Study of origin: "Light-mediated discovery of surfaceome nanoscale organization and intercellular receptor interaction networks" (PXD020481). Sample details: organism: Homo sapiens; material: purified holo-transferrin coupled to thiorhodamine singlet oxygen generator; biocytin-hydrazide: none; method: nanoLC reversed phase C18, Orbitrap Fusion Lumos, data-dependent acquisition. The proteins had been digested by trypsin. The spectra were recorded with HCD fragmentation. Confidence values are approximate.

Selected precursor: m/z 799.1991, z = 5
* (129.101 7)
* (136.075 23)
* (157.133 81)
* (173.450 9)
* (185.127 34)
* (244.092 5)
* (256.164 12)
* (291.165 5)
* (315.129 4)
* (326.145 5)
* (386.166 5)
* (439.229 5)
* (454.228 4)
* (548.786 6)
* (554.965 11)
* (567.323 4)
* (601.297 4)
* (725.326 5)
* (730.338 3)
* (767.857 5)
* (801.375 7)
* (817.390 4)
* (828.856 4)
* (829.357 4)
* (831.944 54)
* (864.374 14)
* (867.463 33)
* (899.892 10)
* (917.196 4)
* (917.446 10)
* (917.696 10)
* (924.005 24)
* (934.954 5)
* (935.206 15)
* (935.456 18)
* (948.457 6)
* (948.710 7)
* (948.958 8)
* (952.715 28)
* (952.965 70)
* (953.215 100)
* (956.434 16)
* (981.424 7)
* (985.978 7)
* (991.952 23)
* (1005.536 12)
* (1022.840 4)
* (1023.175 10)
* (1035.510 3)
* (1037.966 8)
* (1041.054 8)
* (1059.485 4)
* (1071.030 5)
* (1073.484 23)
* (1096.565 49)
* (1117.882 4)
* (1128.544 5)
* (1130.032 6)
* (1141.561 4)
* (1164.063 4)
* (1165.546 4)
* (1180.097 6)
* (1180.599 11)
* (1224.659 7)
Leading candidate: AIAANEADAVTLDAGLVYDAYLAPNNLKPVVAEFYGSK, carrying a calcium ion in place of two protons (+37.947 Da) at an undetermined site
P(correct): 0.40
Annotation: y1-H2O+ = 129.101, imm Y = 136.075, a2+ = 157.133, b2+ = 185.127, internal NE = 244.092, b3+ = 256.164, y3+ = 291.165, internal ANE = 315.129, internal PNN = 326.145, internal AANE = 386.166, internal PNNL = 439.229, y4+ = 454.228, y10++ = 548.786, y15+++ = 554.965, internal PNNLK = 567.323, y5+ = 601.297, y6+ = 730.338, y7+ = 801.375, y15++ = 831.944, y16++ = 867.463, y17++ = 924.005, y18++ = 1005.536, y28+++ = 1022.840, y28+++ iso1 = 1023.175, y19++ = 1041.054, y10+ = 1096.565, y31+++ = 1117.882, y32+++ = 1141.561, y21++ = 1180.097, y21++ iso1 = 1180.599, y11+ = 1224.659